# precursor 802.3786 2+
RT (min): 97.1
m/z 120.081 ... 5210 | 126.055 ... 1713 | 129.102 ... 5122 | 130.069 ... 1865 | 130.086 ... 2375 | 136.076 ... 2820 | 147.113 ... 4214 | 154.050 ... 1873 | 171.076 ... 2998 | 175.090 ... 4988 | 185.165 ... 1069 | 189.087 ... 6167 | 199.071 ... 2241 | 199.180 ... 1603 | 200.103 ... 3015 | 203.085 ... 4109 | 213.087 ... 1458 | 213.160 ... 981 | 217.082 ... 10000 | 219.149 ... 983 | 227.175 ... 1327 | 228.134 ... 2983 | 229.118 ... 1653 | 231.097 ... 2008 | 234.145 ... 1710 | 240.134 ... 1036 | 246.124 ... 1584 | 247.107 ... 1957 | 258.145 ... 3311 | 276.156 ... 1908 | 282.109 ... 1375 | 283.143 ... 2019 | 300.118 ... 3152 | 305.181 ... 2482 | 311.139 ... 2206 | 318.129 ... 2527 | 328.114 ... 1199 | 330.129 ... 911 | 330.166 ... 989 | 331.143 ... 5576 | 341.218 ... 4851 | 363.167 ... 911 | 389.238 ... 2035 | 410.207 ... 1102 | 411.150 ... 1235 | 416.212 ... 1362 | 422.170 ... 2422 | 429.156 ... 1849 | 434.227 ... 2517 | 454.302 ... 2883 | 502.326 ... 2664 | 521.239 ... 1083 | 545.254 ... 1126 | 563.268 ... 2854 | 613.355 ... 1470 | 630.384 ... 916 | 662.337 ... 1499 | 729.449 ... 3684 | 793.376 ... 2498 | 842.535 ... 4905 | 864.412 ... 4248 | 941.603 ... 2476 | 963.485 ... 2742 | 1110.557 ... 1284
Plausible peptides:
  MAQYFVAMVEEASK [almost certain, 99%]
Chemical formula: C71H110N16O22S2 | Precursor mass error: +0.3 ppm | Backbone bonds with an ion: 12 of 13 | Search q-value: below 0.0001 | Protein: Pyridoxal 5'-phosphate synthase subunit PdxT (pdxT, A0A0B6APK0)
Explained peaks:
m/z 120.081 ... 5210 = immonium F | 126.055 ... 1713 = unassigned | 129.102 ... 5122 = y1-H2O | 130.069 ... 1865 = unassigned | 130.086 ... 2375 = y1-NH3 | 136.076 ... 2820 = immonium Y | 147.113 ... 4214 = y1 | 154.050 ... 1873 = unassigned | 171.076 ... 2998 = unassigned | 175.090 ... 4988 = a2 | 185.165 ... 1069 = unassigned | 189.087 ... 6167 = unassigned | 199.071 ... 2241 = unassigned | 199.180 ... 1603 = unassigned | 200.103 ... 3015 = unassigned | 203.085 ... 4109 = b2 | 213.087 ... 1458 = unassigned | 213.160 ... 981 = unassigned | 217.082 ... 10000 = unassigned | 219.149 ... 983 = unassigned | 227.175 ... 1327 = unassigned | 228.134 ... 2983 = unassigned | 229.118 ... 1653 = unassigned | 231.097 ... 2008 = unassigned | 234.145 ... 1710 = y2 | 240.134 ... 1036 = unassigned | 246.124 ... 1584 = unassigned | 247.107 ... 1957 = unassigned | 258.145 ... 3311 = unassigned | 276.156 ... 1908 = unassigned | 282.109 ... 1375 = unassigned | 283.143 ... 2019 = unassigned | 300.118 ... 3152 = unassigned | 305.181 ... 2482 = y3 | 311.139 ... 2206 = unassigned | 318.129 ... 2527 = unassigned | 328.114 ... 1199 = unassigned | 330.129 ... 911 = int. EEA | 330.166 ... 989 = unassigned | 331.143 ... 5576 = b3 | 341.218 ... 4851 = unassigned | 363.167 ... 911 = int. AQY | 389.238 ... 2035 = unassigned | 410.207 ... 1102 = int. YFV | 411.150 ... 1235 = unassigned | 416.212 ... 1362 = y4-H2O | 422.170 ... 2422 = unassigned | 429.156 ... 1849 = unassigned | 434.227 ... 2517 = y4 | 454.302 ... 2883 = unassigned | 502.326 ... 2664 = unassigned | 521.239 ... 1083 = unassigned | 545.254 ... 1126 = y5-H2O | 563.268 ... 2854 = y5 | 613.355 ... 1470 = unassigned | 630.384 ... 916 = unassigned | 662.337 ... 1499 = y6 | 729.449 ... 3684 = unassigned | 793.376 ... 2498 = y7 | 842.535 ... 4905 = unassigned | 864.412 ... 4248 = y8 | 941.603 ... 2476 = unassigned | 963.485 ... 2742 = y9 | 1110.557 ... 1284 = y10
Probably co-isolated: SETDTEVIVQLIEK (2+, m/z 802.42): 217.082 (b2) | 276.156 (y2) | 318.129 (b3) | 389.238 (y3) | 502.326 (y4) | 630.384 (y5) | 729.449 (y6) | 842.535 (y7) | 941.603 (y8)

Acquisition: Derived from Priestia megaterium NBRC 15308 = ATCC 14581. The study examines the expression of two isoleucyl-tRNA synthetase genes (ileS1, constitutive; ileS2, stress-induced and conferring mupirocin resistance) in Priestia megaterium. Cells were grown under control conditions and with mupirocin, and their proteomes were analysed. Recorded for this sample: strain: NBRC 15308 (ATCC 14581). The proteins underwent trypsin digestion. The data come from Q Exactive.